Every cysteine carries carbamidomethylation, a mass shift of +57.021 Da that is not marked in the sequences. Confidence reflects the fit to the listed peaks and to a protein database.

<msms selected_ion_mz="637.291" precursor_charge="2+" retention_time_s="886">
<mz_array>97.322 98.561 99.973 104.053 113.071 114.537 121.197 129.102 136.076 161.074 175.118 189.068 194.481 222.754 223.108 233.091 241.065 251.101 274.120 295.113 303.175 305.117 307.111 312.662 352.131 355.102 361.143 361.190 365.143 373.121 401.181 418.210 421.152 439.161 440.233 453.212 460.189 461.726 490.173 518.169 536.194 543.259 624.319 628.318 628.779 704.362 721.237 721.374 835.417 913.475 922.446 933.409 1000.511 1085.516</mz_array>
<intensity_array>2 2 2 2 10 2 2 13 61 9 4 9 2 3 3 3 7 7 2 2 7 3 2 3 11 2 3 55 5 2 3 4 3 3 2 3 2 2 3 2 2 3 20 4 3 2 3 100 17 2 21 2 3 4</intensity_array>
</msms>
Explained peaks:
y1 +R: 175.118
y3 +GA: 303.175
y4 +H: 440.233
y6 +PS: 624.319
y6++: 312.662
y7 +P: 721.374
y7++: 361.190
y8 +N: 835.417
y8++: 418.210
y9 +S: 922.446
y9++: 461.726
y10 +Y: 1085.516
y10++: 543.259
b2 +GM: 189.068
b3 +Y: 352.131
b4 +S: 439.161
y9-NH3++: 453.212
b4-H2O: 421.152
a2: 161.074
parent-NH3++: 628.779
internal YS-CO: 223.108
internal YS-H2O: 233.091
internal YS: 251.101
internal YSN: 365.143
Imm-M: 104.053
Imm-Y: 136.076
Candidate: GMYSNPPSHGAR 99%
Share of listed intensity explained: 80%
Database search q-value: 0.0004
Organism: Psylliodes chrysocephalus
Neutral mass: 1272.567 Da
Stretches of unproven order: G1-M2, P7-S8, G10-A11

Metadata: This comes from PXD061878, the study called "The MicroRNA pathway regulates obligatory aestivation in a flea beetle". This one is from Psylliodes chrysocephalus. The study asks whether the microRNA pathway regulates obligatory summer dormancy (aestivation) in the cabbage stem flea beetle. Female adults fed dsRNA against Dicer-1 and Drosha, or control dsRNA against GFP, were sampled before aestivation (5 days) and during aestivation (15 days), with controls also at 30 days. Whole-body proteomes were compared by label-free quantification. Experimental condition: material: whole body, adult females (pool of 4). Proteolysis: trypsin. Fragmentation was carried out by HCD, with Q Exactive as the instrument.